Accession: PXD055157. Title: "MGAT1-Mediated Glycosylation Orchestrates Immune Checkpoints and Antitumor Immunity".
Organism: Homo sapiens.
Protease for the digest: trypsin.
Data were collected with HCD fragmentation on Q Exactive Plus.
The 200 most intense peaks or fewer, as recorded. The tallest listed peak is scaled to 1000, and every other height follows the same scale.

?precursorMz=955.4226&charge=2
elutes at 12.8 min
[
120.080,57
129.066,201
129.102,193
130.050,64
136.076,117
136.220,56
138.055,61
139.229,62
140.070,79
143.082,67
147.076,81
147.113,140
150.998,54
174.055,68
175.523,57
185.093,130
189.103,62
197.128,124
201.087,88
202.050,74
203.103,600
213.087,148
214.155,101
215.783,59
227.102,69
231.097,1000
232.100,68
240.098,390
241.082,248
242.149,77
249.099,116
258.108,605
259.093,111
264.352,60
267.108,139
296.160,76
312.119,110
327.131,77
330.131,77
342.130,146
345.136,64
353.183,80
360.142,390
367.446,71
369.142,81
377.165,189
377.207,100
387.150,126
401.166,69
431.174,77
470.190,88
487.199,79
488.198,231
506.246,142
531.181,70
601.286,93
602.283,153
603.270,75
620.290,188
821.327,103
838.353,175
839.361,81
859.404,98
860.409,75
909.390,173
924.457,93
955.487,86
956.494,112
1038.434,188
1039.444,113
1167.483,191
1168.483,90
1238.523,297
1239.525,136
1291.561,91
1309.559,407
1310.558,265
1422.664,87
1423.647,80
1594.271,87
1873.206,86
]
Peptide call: TEEQIAAEEAW(+31.99)NETEK (confidence 90%)
Mods: dioxidation on W11
Formula: C79H120N20O35
Monoisotopic mass: 1908.8225 Da
Precursor mass error: +4.3 ppm
Share of listed intensity explained: 72%
Bond coverage: 13 of 15
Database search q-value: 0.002
Protein's organism: Homo sapiens
Stretches of unproven order: T1-E2, T14-E15
Peaks accounted for: 129.102 (y1-H2O), 143.082 (internal-AA), 147.113 (y1), 201.087 (internal-AE), 203.103 (a2), 213.087 (b2-H2O), 214.155 (internal-QI-CO), 231.097 (b2), 232.100 (b2 isotope), 240.098 (internal-EQ-H2O), 241.082 (internal-EE-H2O), 242.149 (internal-QI), 258.108 (internal-EQ), 259.093 (internal-EE), 312.119 (internal-AEE-H2O), 330.131 (internal-AEE), 342.130 (b3-H2O), 360.142 (b3), 369.142 (internal-EEQ-H2O), 377.207 (y3), 387.150 (internal-EEQ), 401.166 (internal-AAEE), 470.190 (b4-H2O), 488.198 (b4), 506.246 (y4), 601.286 (b5), 602.283 (y5-H2O), 603.270 (y5-NH3), 620.290 (y5), 821.327 (y6-NH3), 838.353 (y6), 839.361 (y6 isotope), 909.390 (y7), 1038.434 (y8), 1039.444 (y8 isotope), 1167.483 (y9), 1168.483 (y9 isotope), 1238.523 (y10), 1239.525 (y10 isotope), 1291.561 (y11-H2O), 1309.559 (y11), 1310.558 (y11 isotope), 1422.664 (y12)